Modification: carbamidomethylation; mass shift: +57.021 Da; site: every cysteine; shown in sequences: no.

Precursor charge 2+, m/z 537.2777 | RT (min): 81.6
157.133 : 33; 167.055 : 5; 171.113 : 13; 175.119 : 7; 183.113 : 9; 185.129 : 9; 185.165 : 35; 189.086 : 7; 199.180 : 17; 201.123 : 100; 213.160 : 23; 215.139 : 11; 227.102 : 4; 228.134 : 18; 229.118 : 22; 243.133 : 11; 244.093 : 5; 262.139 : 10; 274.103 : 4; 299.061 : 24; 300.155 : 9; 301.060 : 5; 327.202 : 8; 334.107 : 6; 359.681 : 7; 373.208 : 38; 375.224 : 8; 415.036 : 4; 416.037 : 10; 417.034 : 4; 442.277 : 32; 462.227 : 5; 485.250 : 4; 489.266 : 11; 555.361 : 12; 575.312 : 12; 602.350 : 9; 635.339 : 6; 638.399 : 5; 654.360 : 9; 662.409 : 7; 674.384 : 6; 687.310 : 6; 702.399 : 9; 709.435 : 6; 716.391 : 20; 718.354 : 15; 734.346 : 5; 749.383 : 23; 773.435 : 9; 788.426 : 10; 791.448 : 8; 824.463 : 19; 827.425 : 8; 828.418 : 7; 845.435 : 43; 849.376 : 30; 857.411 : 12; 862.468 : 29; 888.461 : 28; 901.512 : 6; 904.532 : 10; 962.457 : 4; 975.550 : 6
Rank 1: DLENLNLDK
P(correct): 0.99
Also possible: -
Mods: none
Molecular formula: C45H76N12O18
Monoisotopic mass: 1072.5401 Da
Bonds covered: 6 of 8
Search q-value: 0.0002
From protein: Uncharacterized protein (aq_199, O66578)
Location: 52-60
Taxon: Aquifex aeolicus
Measured neutral mass: 1072.541 Da
Order not fixed by the main ion series: D1-L2, D8-K9
Fragment annotation: a2 (201.123); y7 (845.435); b2 (229.118); y6 (716.391); y4 (489.266); y2 (262.139); y5 (602.350); y3 (375.224); y7-H2O (827.425)
Probable second peptide in the scan: AIDAM[+15.9949]IPIGR/2 at m/z 536.79, with y1 (175.119); b2 (185.129); b3 (300.155); y4 (442.277); y5 (555.361); y6 (702.399); y7 (773.435); y8 (888.461)

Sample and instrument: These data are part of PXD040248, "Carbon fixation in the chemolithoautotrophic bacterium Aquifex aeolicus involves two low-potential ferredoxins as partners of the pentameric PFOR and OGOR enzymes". Taxon: Aquifex aeolicus. Sample details: strain: VF5; material: cells; medium: SME mineral medium with thiosulfate under H2/CO2; time: late exponential phase; extract: total protein extract (5% SDS), S-Trap digestion. The protease used was trypsin. Which instrument and fragmentation? Q Exactive and HCD.